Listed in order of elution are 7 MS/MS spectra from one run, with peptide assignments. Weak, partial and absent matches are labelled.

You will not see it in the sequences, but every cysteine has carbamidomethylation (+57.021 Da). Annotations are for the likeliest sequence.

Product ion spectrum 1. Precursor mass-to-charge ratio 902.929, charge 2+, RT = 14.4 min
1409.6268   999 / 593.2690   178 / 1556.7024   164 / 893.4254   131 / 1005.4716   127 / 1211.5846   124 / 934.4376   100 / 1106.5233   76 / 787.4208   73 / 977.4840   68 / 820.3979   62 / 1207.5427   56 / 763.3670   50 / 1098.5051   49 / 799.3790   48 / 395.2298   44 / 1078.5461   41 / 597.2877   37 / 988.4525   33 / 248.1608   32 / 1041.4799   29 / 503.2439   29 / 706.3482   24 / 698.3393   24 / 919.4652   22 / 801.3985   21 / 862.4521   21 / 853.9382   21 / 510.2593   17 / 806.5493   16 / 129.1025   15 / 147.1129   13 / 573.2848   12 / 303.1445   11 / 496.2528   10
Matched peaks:
- 147.1129: y(1) +K
- 248.1608: y(2) +T
- 395.2298: y(3) +F
- 510.2593: y(4) +D
- 597.2877: y(5) +S
- 698.3393: y(6) +T
- 799.3790: y(7) +T
- 1041.4799: y(10) +GNA
- 1098.5051: y(11) +G
- 1211.5846: y(12) +L
- 593.2690: b(5)
- 706.3482: b(6) +L
- 763.3670: b(7) +G
- 820.3979: b(8) +G
- 934.4376: b(9) +N
- 1005.4716: b(10) +A
- 503.2439: b(10)(2+)
- 1106.5233: b(11) +T
- 1409.6268: b(14) +TSD
- 1556.7024: b(15) +F
- 129.1025: y(1)-18
- 303.1445: b(2)-17
- 988.4525: b(10)-17
- 977.4840: a(10)
- 893.4254: parent-18(2+)
Candidate: YRTGDLGGNATTSDFTK with an M+1 precursor [confident, 99%]
PTMs: none

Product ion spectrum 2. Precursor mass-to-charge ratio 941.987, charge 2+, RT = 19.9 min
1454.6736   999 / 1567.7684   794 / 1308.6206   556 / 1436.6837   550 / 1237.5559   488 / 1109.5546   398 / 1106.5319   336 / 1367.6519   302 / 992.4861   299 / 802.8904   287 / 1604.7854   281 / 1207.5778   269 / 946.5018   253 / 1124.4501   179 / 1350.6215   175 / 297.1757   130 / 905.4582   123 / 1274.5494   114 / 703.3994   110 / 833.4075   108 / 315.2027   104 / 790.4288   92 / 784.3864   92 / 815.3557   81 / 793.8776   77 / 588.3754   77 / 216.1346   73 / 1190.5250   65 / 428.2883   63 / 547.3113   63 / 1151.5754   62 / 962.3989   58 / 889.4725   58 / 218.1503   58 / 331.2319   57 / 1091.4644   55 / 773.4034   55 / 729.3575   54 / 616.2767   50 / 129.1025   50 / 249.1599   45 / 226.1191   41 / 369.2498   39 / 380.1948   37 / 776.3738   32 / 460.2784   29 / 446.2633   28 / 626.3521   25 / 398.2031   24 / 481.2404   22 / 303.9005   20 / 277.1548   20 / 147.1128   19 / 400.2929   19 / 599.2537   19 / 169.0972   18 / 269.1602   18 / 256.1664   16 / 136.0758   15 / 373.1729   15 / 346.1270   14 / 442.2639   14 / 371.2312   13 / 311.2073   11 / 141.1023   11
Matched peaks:
- 147.1128: y(1) +K
- 218.1503: y(2) +A
- 331.2319: y(3) +I
- 460.2784: y(4) +E
- 588.3754: y(5) +K
- 703.3994: y(6) +D
- 889.4725: y(7) +W
- 946.5018: y(8) +G
- 1109.5546: y(9) +Y
- 1367.6519: y(11) +EE
- 1454.6736: y(12) +S
- 1567.7684: y(13) +L
- 784.3864: y(13)(2+)
- 216.1346: b(2) +SK
- 315.2027: b(3) +V
- 428.2883: b(4) +L
- 773.4034: b(7) +SEE
- 776.3738: b(13)(2+)
- 129.1025: y(1)-18
- 442.2639: y(4)-18
- 1350.6215: y(11)-17
- 1436.6837: y(12)-18
- 626.3521: b(6)-18
- 400.2929: a(4)
- 346.1270: internal-SEE
- 371.2312: internal-KEI
- 373.1729: internal-DKE
- 136.0758: Imm-Y
Candidate: SKVLSEEYGWDKEIAK with an M+1 precursor [confident, 99%]
PTMs: none

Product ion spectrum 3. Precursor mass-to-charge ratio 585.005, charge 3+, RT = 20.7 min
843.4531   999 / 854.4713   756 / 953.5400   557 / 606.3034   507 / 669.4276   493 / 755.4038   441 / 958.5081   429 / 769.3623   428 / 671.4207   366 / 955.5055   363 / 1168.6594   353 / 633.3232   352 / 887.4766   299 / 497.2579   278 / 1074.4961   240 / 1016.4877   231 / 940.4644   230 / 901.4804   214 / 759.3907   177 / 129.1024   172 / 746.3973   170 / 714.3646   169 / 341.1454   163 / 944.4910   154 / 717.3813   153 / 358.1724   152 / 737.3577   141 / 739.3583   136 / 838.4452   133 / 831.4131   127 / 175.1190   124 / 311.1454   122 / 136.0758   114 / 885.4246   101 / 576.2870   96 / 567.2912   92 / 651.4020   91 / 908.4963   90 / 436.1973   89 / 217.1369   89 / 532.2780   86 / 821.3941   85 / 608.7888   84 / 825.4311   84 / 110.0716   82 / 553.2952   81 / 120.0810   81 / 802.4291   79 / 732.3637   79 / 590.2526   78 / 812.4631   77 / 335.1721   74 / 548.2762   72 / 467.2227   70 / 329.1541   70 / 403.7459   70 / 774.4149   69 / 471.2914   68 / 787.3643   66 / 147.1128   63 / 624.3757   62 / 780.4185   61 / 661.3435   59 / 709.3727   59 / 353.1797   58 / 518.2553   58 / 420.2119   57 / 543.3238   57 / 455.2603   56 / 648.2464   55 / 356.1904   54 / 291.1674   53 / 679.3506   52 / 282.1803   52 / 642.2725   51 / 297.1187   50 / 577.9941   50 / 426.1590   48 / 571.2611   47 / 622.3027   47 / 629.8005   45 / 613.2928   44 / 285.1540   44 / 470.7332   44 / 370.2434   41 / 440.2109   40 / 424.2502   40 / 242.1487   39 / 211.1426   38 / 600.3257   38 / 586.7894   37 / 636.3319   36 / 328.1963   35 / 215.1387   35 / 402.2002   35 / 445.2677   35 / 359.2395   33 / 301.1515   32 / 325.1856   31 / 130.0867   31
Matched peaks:
- 147.1128: y(1) +K
- 291.1674: y(3) +GS
- 420.2119: y(4) +E
- 633.3232: y(7) +GGV
- 746.3973: y(8) +L
- 843.4531: y(9) +P
- 944.4910: y(10) +T
- 669.4276: b(7)
- 403.7459: b(8)(2+) +H
- 802.4291: b(17)(2+)
- 129.1024: y(1)-18
- 130.0867: y(1)-17
- 402.2002: y(4)-18
- 825.4311: y(9)-18
- 532.2780: y(11)-18(2+)
- 661.3435: y(14)-17(2+)
- 717.3813: y(15)-18(2+)
- 774.4149: y(16)-17(2+)
- 282.1803: b(3)-17
- 445.2677: b(9)-18(2+)
- 577.9941: parent-18(3+)
- 325.1856: internal-PLGG
- 553.2952: internal-PLGGVE
- 110.0716: Imm-H
Candidate: KGILSVAHTPLGGVEGSK with an M+3 precursor [probable, 85%]
PTMs: none

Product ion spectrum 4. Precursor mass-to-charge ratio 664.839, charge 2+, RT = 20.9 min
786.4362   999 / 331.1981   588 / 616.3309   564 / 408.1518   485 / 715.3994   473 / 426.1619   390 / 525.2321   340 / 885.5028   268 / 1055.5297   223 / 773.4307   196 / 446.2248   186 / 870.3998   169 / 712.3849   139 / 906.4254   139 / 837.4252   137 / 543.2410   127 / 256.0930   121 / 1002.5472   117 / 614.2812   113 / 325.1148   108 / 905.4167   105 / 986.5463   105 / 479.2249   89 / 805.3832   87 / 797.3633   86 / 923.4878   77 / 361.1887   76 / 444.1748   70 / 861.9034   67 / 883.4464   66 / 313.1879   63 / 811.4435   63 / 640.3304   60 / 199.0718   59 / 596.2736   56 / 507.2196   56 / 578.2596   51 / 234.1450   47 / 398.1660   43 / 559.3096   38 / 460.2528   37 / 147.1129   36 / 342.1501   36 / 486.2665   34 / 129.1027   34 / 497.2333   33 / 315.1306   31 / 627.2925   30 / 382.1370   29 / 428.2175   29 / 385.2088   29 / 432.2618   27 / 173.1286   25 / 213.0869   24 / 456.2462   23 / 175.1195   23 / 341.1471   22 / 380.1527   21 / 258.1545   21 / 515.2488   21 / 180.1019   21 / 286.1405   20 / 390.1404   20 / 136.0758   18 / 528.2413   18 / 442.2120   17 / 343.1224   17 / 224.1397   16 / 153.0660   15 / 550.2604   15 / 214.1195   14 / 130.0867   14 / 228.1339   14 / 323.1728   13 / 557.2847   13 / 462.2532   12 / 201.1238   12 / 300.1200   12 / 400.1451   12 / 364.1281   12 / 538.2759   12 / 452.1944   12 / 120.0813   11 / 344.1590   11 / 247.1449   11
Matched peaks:
- 147.1129: y(1) +K
- 234.1450: y(2) +S
- 331.1981: y(3) +P
- 446.2248: y(4) +D
- 559.3096: y(5) +I
- 616.3309: y(6) +G
- 715.3994: y(7) +V
- 786.4362: y(8) +A
- 885.5028: y(9) +V
- 986.5463: y(10) +T
- 199.0718: b(2) +TN(-nh3)
- 256.0930: b(3) +G
- 343.1224: b(4) +S
- 444.1748: b(5) +T
- 543.2410: b(6) +V
- 614.2812: b(7) +A
- 883.4464: b(10) +VGI
- 129.1027: y(1)-18
- 130.0867: y(1)-17
- 313.1879: y(3)-18
- 428.2175: y(4)-18
- 385.2088: y(8)-17(2+)
- 325.1148: b(4)-18
- 426.1619: b(5)-18
- 525.2321: b(6)-18
- 596.2736: b(7)-18
- 315.1306: a(4)
- 515.2488: a(6)
- 173.1286: internal-TV-28
- 201.1238: internal-TV
- 213.0869: internal-DP
- 228.1339: internal-AVG
- 286.1405: internal-GID
- 300.1200: internal-DPS
Candidate: TN(-nh3)GSTVAVGIDPSK [likely, 70%]

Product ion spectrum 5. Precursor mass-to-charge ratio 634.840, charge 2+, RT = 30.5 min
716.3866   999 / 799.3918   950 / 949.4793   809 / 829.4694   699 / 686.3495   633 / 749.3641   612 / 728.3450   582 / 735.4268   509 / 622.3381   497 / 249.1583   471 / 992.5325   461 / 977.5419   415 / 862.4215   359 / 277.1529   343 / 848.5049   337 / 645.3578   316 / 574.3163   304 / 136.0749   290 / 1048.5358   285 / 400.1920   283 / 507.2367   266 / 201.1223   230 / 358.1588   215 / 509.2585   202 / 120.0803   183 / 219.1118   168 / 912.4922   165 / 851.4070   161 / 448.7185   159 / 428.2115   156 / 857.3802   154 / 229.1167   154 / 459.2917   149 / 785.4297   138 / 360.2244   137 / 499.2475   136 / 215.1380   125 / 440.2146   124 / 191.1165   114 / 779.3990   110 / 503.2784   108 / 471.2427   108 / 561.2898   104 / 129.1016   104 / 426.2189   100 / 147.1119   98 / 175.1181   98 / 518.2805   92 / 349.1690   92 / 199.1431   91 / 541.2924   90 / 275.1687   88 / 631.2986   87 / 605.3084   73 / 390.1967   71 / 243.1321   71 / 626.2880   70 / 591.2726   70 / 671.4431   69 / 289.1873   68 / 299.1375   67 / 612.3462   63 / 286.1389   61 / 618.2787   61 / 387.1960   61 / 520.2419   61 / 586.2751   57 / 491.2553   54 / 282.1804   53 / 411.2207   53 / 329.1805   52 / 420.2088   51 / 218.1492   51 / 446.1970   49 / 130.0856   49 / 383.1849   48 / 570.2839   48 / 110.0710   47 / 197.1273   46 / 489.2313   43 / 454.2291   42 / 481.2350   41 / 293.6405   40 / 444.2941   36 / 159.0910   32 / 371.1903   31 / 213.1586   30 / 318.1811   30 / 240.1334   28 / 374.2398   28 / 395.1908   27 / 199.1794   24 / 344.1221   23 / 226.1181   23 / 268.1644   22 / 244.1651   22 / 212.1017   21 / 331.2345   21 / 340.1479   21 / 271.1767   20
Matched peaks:
- 147.1119: y(1) +K
- 349.1690: y(3) +SD
- 420.2088: y(4) +A
- 507.2367: y(5) +S
- 749.3641: y(7) +IE
- 949.4793: y(9) +SI
- 1048.5358: y(10) +V
- 219.1118: b(2) +FA
- 318.1811: b(3) +V
- 129.1016: y(1)-18
- 130.0856: y(1)-17
- 489.2313: y(5)-18
- 618.2787: y(6)-18
- 387.1960: b(4)-18
- 191.1165: a(2)
- 120.0803: Imm-F
Candidate: FAVSIIESASDK with an M+2 precursor [confident, 99%]
PTMs: none

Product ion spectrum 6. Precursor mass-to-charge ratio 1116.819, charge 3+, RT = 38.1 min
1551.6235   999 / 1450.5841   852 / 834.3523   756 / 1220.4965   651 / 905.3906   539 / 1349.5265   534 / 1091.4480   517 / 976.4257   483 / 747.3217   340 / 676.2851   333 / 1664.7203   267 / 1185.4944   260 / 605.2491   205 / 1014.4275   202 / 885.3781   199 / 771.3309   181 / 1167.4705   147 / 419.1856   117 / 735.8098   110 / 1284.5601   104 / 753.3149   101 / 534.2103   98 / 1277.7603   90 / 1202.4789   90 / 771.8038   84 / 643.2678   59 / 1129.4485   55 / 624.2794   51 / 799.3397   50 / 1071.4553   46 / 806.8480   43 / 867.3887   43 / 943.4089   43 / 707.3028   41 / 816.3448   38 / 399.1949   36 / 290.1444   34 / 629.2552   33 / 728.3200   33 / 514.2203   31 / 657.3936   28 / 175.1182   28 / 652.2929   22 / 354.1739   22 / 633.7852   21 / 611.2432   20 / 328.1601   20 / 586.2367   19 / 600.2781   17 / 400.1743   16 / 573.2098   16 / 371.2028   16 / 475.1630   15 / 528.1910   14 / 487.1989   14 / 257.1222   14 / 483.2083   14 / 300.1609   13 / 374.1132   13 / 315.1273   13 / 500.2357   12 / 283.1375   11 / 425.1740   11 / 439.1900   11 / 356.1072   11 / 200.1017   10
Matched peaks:
- 175.1182: y(1) +R
- 290.1444: y(2) +D
- 419.1856: y(3) +E
- 534.2103: y(4) +D
- 605.2491: y(5) +A
- 676.2851: y(6) +A
- 747.3217: y(7) +A
- 834.3523: y(8) +S
- 905.3906: y(9) +A
- 976.4257: y(10) +A
- 1091.4480: y(11) +D
- 1220.4965: y(12) +E
- 1349.5265: y(13) +E
- 1450.5841: y(14) +T
- 1551.6235: y(15) +T
- 1664.7203: y(16) +L
- 200.1017: b(3) +GAA
- 257.1222: b(4) +G
- 328.1601: b(5) +A
- 399.1949: b(6) +A
- 514.2203: b(7) +D
- 643.2678: b(8) +E
- 885.3781: b(10) +EL
- 1014.4275: b(11) +E
- 1071.4553: b(12) +G
- 1185.4944: b(14) +GG
- 1284.5601: b(15) +V
- 816.3448: y(8)-18
- 1202.4789: y(12)-18
- 867.3887: b(10)-18
- 1167.4705: b(14)-18
- 371.2028: a(6)
- 315.1273: internal-GAAD
- 475.1630: internal-TEED
- 487.1989: internal-DEEL
Candidate: GAAGAADEELEGGGVEGAAALTTEEDAASAAADEDR with an M+1 precursor [confident, 99%]
PTMs: none

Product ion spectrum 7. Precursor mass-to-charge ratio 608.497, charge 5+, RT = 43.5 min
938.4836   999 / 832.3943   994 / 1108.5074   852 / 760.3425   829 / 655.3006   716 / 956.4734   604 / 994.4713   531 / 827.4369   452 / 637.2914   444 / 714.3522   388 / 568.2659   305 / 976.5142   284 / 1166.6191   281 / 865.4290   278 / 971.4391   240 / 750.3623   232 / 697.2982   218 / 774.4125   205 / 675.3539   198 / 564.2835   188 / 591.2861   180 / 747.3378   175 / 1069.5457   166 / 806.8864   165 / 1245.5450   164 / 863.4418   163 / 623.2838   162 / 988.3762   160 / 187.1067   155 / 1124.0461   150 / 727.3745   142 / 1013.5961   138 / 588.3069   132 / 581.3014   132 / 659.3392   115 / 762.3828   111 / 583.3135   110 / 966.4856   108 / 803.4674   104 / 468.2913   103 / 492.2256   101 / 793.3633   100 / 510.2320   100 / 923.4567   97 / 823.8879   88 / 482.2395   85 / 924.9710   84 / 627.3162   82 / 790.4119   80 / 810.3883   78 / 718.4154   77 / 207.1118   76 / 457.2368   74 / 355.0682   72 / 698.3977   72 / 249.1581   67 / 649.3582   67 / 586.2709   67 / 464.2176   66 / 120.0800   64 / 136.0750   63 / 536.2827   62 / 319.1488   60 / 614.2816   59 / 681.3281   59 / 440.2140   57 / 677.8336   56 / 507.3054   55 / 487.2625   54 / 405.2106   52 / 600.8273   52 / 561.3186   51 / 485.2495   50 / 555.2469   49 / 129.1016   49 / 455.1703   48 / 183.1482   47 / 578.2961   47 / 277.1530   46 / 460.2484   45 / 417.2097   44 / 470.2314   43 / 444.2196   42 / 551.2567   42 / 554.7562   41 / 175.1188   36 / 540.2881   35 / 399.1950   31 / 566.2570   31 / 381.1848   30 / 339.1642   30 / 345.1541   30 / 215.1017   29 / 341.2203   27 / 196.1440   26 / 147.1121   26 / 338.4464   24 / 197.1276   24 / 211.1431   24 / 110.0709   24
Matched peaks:
- 175.1188: y(1) +R
- 485.2495: y(3) +FY
- 614.2816: y(4) +E
- 727.3745: y(5) +L
- 971.4391: y(7) +ED
- 1108.5074: y(8) +H
- 554.7562: y(8)(2+)
- 1245.5450: y(9) +H
- 623.2838: y(9)(2+)
- 747.3378: y(11)(2+) +TF
- 832.3943: y(13)(2+) +GL
- 215.1017: b(2) +DV
- 823.8879: y(13)-17(2+)
- 956.4734: b(18)-18(2+)
- 187.1067: a(2)
- 110.0709: Imm-H
- 120.0800: Imm-F
- 136.0750: Imm-Y
Candidate: DVSFSQKPVSDALGLTFHHEDLEFYR with an M+1 precursor [likely, 70%] or DVSFSQ(deam)KPVSDALGLTFHHEDLEFYR [unlikely, 20%]
Either deamidation, or the instrument picked a heavier isotope.

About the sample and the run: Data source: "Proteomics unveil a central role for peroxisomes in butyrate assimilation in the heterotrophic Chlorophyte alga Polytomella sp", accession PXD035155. Organism of origin: Polytomella sp. SAG 198.80. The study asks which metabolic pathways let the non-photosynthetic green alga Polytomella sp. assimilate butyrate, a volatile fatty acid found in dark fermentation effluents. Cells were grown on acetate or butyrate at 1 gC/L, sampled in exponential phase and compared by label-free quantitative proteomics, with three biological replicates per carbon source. Sample details: strain: SAG 198.80; material: cells; medium: HAP medium with acetate (1 gC/L); time: exponential growth phase. Proteolytic enzyme: trypsin. These spectra were measured on Q Exactive HF.